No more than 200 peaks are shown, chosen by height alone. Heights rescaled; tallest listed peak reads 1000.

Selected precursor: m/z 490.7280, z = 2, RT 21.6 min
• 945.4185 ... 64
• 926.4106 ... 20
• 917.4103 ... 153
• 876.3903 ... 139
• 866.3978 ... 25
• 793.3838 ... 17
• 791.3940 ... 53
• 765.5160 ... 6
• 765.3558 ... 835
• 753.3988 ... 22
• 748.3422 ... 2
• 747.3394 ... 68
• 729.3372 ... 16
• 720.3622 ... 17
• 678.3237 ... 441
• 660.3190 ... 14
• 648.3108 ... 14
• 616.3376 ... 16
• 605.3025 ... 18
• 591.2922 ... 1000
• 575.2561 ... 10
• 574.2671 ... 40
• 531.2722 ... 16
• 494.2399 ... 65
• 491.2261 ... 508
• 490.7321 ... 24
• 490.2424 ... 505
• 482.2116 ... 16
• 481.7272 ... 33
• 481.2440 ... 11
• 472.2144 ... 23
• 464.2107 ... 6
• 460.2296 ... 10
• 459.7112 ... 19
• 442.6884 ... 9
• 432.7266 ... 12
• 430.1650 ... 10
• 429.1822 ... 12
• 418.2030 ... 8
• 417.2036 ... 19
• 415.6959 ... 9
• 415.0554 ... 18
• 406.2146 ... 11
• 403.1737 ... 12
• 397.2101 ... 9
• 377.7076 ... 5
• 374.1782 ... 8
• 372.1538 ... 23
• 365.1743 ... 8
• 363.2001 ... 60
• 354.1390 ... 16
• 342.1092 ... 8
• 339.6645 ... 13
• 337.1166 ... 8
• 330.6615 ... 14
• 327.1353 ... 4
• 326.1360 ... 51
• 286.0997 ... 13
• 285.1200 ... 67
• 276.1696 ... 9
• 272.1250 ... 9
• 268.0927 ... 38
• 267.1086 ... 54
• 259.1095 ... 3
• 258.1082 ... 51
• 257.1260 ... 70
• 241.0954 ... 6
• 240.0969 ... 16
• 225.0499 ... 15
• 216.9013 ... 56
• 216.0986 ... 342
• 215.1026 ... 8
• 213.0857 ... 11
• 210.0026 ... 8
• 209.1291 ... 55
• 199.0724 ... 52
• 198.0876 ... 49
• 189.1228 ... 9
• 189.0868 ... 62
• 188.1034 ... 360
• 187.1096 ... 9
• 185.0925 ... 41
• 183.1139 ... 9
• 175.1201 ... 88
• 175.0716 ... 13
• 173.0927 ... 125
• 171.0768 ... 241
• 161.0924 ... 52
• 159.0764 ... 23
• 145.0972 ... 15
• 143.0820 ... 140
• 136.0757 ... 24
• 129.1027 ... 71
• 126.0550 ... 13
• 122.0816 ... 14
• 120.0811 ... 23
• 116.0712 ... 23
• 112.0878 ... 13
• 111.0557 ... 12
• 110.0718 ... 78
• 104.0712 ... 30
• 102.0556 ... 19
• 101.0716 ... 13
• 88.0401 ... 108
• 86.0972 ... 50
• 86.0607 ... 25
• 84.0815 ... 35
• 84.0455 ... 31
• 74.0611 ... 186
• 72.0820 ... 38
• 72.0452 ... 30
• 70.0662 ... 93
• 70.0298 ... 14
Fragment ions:
ion	m/z
y1	175.1201
y2	276.1696
y3	363.2001
y4	494.2399
y5	591.2922
y6	678.3237
y6++	339.6645
y7	765.3558
y8	866.3978
b2	216.0986
y5-NH3	574.2671
y6-H2O	660.3190
y6-H2O++	330.6615
y7-H2O	747.3394
y7-H2O++	374.1782
b2-H2O	198.0876
b2-NH3	199.0724
b3-H2O	285.1200
b3-NH3	286.0997
b4-H2O	372.1538
a2	188.1034
p-H2O++	481.7272
p-NH3++	482.2116
internal TS-CO	161.0924
internal TS-H2O	171.0768
internal SS	175.0716
internal SP	185.0925
internal TS	189.0868
internal SSP	272.1250
imm(P)	70.0662
imm(T)	74.0611
imm(R-NH3)	112.0878
y7-H2O M+1	748.3422
Match: NTSSPMSTR (99%)
Mods: none
Monoisotopic mass: 979.4393 Da
Precursor error: +2.2 ppm
Share of listed intensity explained: 57%
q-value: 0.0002
Protein's organism: Homo sapiens
Observed mass: 979.441 Da

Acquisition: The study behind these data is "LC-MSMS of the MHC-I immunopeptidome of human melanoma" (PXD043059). The biological material was derived from Homo sapiens. Sample details: extract: MHC class I immunoprecipitated peptides. Measurement was carried out with no protease digestion. Which instrument? orbitrap.